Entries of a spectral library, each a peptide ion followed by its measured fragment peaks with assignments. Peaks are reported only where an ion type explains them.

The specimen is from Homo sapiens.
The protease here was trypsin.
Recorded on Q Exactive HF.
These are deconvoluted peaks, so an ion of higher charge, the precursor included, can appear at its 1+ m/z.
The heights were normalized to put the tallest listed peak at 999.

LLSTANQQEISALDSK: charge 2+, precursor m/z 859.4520
147.113 -- 183 y1; 199.180 -- 742 a2; 201.122 -- 132 int(LS); 227.175 -- 453 b2
234.144 -- 580 y2; 314.206 -- 154 b3; 349.171 -- 322 y3; 462.256 -- 241 y4
533.290 -- 291 y5; 620.324 -- 999 y6; 733.409 -- 384 y7; 862.454 -- 455 y8
1101.533 -- 139 y10-NH3; 1118.565 -- 154 y10; 1232.599 -- 278 y11; 1303.634 -- 243 y12
1491.727 -- 251 y14
Confidence: 99%

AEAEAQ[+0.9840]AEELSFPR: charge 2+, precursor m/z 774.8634
173.092 -- 451 a2; 175.119 -- 112 y1; 183.076 -- 74 b2-H2O; 201.087 -- 999 b2
201.121 -- 50 int(LS); 255.143 -- 132 y2-NH3; 272.124 -- 575 b3; 272.171 -- 279 y2
312.118 -- 125 int(EAE-H2O); 330.128 -- 107 int(EAE); 373.173 -- 61 a4; 383.156 -- 181 b4-H2O
401.165 -- 151 b4; 419.240 -- 205 y3; 454.191 -- 49 b5-H2O; 472.203 -- 89 b5
506.271 -- 278 y4; 601.245 -- 55 b6; 619.356 -- 239 y5; 748.397 -- 350 y6
877.441 -- 407 y7; 948.476 -- 727 y8; 1059.499 -- 67 y9-H2O; 1077.521 -- 595 y9
1148.555 -- 748 y10; 1277.600 -- 137 y11; 1348.637 -- 126 y12
Confidence: 99%

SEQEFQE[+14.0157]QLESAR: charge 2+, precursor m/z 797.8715
175.118 -- 277 y1; 189.087 -- 298 a2; 217.081 -- 342 b2; 230.113 -- 127 int(EQ-CO)
240.097 -- 169 int(EQ-H2O); 246.156 -- 135 y2; 258.107 -- 441 int(EQ); 327.130 -- 134 b3-H2O
333.188 -- 351 y3; 345.137 -- 333 b3; 462.230 -- 301 y4; 474.180 -- 149 b4
575.314 -- 272 y5; 703.369 -- 369 y6; 846.429 -- 670 y7; 957.455 -- 197 y8-NH3
974.484 -- 851 y8; 1121.555 -- 999 y9; 1250.600 -- 388 y10; 1360.637 -- 237 y11-H2O
Confidence: 90%

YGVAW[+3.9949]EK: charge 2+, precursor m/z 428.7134
147.113 -- 492 y1; 193.096 -- 333 a2; 221.092 -- 397 b2; 258.143 -- 336 y2-H2O
276.155 -- 255 y2; 449.202 -- 269 y3-NH3; 466.229 -- 185 y3; 537.267 -- 584 y4
693.358 -- 999 y6
Confidence: 90%